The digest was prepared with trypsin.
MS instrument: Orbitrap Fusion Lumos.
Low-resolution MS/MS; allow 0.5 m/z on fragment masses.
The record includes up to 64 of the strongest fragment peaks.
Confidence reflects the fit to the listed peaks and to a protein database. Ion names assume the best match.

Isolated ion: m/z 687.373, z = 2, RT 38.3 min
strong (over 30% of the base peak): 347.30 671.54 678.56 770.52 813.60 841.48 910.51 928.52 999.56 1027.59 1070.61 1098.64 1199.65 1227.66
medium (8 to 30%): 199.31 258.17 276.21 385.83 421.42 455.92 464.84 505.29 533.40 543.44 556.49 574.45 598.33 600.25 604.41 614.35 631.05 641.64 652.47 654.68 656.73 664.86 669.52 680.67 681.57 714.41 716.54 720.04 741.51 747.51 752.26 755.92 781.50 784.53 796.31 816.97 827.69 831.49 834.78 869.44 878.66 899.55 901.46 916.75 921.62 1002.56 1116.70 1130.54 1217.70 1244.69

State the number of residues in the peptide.
14 residues in total.

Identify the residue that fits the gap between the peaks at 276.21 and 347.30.
The distance between the peaks is 71.09, which fits the residue mass of alanine (A), 71.04.

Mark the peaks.
258.17 -> b2, 276.21 -> y2, 347.30 -> y3, 421.42 -> b9++, 533.40 -> y5, 543.44 -> b5, 604.41 -> y6, 614.35 -> b6, 678.56 -> precursor-H2O++, 770.52 -> b8, 831.49 -> y9, 841.48 -> b9, 910.51 -> b10-H2O, 928.52 -> b10, 1027.59 -> b11, 1098.64 -> b12, 1116.70 -> y12, 1227.66 -> b13

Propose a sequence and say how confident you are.
TREGVAGVASVAEK
ID confidence: 99%
Alternatives: none